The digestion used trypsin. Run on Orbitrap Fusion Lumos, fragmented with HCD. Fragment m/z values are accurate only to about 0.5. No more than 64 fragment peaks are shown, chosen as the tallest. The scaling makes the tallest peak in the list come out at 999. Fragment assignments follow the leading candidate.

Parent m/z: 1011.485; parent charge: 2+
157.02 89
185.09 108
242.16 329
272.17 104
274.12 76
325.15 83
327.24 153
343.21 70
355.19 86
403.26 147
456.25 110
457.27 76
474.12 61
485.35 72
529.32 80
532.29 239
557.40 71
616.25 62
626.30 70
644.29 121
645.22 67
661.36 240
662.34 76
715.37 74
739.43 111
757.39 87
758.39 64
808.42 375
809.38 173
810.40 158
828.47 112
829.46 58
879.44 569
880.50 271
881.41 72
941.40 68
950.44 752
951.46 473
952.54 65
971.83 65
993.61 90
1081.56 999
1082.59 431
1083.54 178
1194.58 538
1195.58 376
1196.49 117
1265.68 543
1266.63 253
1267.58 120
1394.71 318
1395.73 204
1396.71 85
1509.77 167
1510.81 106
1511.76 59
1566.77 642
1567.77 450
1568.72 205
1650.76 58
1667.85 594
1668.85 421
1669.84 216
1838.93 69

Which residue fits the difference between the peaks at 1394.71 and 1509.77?
Observed 115.06, residue mass 115.03, matched to aspartate (D).

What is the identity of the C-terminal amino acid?
Arginine, written R.

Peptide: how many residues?
19 residues.

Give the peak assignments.
185.09 (b2); 242.16 (b3); 272.17 (y2-NH3); 327.24 (a4); 355.19 (b4); 403.26 (y3); 456.25 (b5); 485.35 (a6); 532.29 (y4); 644.29 (y5-NH3); 645.22 (y5-NH3 M+1); 661.36 (y5); 662.34 (y5 M+1); 739.43 (b8-H2O); 757.39 (b8); 808.42 (y6); 809.38 (y6 M+1); 828.47 (b9); 829.46 (b9 M+1); 879.44 (y7); 880.50 (y7 M+1); 950.44 (y8); 951.46 (y8 M+1); 1081.56 (y9); 1082.59 (y9 M+1); 1194.58 (y10); 1195.58 (y10 M+1); 1265.68 (y11); 1266.63 (y11 M+1); 1394.71 (y12); 1395.73 (y12 M+1); 1509.77 (y13); 1510.81 (y13 M+1); 1566.77 (y14); 1567.77 (y14 M+1); 1650.76 (y15-NH3); 1667.85 (y15); 1668.85 (y15 M+1)

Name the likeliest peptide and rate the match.
ALGLTGDEALMAAFEENNR
Conf.: 99%

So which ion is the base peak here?
The signal at m/z 1081.56 corresponds to y9, namely the last 9 residues (MAAFEENNR), charge 1+.